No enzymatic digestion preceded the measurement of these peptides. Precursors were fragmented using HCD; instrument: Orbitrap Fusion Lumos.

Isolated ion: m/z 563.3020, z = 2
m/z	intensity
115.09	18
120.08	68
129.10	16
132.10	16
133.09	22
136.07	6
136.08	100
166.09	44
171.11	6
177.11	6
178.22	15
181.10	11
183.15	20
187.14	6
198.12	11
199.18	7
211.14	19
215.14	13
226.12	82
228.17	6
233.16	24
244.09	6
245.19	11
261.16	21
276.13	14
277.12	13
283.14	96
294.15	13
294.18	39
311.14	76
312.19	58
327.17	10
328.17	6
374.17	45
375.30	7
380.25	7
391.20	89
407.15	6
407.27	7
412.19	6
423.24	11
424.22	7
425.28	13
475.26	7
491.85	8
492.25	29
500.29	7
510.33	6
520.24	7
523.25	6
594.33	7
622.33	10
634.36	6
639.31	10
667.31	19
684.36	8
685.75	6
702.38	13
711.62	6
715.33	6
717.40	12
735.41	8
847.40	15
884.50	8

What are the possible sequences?
1. YFLPITPQF (99%)

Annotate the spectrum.
m/z 120.08: imm(F)
m/z 136.08: imm(Y)
m/z 166.09: y1
m/z 183.15: int. LP-CO
m/z 187.14: int. IT-CO
m/z 198.12: int. PQ-CO
m/z 211.14: int. LP
m/z 215.14: int. IT
m/z 226.12: int. PQ
m/z 233.16: int. FL-CO
m/z 261.16: int. FL
m/z 276.13: y2-H2O
m/z 277.12: y2-NH3
m/z 283.14: a2
m/z 294.15: y2
m/z 294.18: int. PIT-H2O
m/z 311.14: b2
m/z 312.19: int. PIT
m/z 327.17: int. TPQ
m/z 374.17: y3-NH3
m/z 391.20: y3
m/z 424.22: b3
m/z 425.28: int. LPIT
m/z 492.25: y4
m/z 634.36: b5
m/z 702.38: y6
m/z 717.40: b6-H2O
m/z 735.41: b6